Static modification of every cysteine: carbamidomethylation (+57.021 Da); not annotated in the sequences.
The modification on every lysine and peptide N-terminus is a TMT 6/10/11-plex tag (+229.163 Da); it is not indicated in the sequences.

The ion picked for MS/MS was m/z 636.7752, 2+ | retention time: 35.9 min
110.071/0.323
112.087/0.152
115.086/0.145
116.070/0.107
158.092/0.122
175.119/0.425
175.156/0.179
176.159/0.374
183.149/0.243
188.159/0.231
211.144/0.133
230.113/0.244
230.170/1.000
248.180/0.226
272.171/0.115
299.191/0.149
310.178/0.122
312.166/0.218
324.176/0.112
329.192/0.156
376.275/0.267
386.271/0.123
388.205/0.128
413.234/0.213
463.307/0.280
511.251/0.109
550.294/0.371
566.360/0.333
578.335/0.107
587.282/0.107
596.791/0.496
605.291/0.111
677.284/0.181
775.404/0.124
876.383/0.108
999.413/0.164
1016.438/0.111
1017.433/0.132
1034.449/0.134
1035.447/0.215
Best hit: S[Phospho]ACGVCPGR [0.90]
PTMs: phosphorylation on S1; Calculated mass: 1271.5355 Da; Mass error: +0.3 ppm; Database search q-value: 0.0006; Taxon: Homo sapiens; Residues the ladder does not order: A2-C6, P7-G8
What each peak is: Imm-R-NH3 at 112.087, y1-NH3+ at 158.092, y1+ at 175.119, cleaved tag at 230.170, y3-NH3+ at 312.166, y3+ at 329.192, b4-H3PO4+ at 587.282, y8+ at 876.383

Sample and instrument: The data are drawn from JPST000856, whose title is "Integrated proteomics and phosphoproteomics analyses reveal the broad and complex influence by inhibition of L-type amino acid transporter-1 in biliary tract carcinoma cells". In terms of species, the sample is from Homo sapiens. Experimental condition: strain: KKU-100; material: biliary tract cancer cells; extract: IMAC phosphopeptide enrichment. Digested with trypsin. Measured on Q Exactive.